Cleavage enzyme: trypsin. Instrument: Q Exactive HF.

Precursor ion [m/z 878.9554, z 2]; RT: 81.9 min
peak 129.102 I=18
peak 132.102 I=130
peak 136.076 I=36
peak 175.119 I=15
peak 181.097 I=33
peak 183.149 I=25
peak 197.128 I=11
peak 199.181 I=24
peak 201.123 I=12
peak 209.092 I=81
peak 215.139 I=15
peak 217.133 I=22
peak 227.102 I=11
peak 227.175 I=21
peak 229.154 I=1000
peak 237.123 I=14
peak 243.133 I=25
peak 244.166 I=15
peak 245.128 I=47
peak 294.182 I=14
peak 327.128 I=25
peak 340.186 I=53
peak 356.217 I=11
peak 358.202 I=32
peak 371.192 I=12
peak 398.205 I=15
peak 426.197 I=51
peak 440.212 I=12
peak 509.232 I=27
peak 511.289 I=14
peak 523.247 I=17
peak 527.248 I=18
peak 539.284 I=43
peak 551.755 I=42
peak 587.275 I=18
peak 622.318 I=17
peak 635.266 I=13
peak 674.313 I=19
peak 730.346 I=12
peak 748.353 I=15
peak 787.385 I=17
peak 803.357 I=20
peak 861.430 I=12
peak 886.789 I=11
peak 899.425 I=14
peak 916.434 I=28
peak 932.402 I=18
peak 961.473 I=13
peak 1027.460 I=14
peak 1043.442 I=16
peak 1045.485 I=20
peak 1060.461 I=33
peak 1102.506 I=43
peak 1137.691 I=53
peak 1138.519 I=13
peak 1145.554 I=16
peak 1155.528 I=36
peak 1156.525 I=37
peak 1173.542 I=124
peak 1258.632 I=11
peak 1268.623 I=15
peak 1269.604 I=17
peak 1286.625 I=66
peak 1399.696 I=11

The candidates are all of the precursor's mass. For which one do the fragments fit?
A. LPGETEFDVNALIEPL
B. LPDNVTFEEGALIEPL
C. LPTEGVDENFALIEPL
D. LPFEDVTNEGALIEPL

Choose B, LPDNVTFEEGALIEPL. Counting the matched b and y ions gives 7 for A, 12 for B, 7 for C and 9 for D.

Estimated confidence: 99%
Interpreted peaks: [(132.102, "y(1)"), (229.154, "y(2)"), (358.202, "y(3)"), (440.212, "b(4)"), (539.284, "b(5)"), (787.385, "b(7)"), (916.434, "b(8)"), (1045.485, "b(9)"), (1102.506, "b(10)"), (1173.542, "b(11)"), (1286.625, "b(12)"), (1399.696, "b(13)"), (340.186, "y(3)-H2O"), (622.318, "b(6)-H2O"), (899.425, "b(8)-NH3"), (1027.460, "b(9)-H2O"), (1155.528, "b(11)-H2O"), (1156.525, "b(11)-NH3"), (1268.623, "b(12)-H2O"), (1269.604, "b(12)-NH3"), (183.149, "a(2)"), (511.289, "a(5)"), (1145.554, "a(11)"), (1258.632, "a(12)"), (199.181, "LI-CO internal"), (201.123, "VT internal"), (209.092, "EP-H2O internal"), (215.139, "IE-CO internal"), (227.102, "EP internal"), (227.175, "LI internal"), (243.133, "IE internal"), (327.128, "PDN internal"), (356.217, "LIE internal"), (371.192, "EGAL internal"), (426.197, "PDNV internal"), (527.248, "PDNVT internal"), (674.313, "PDNVTF internal")]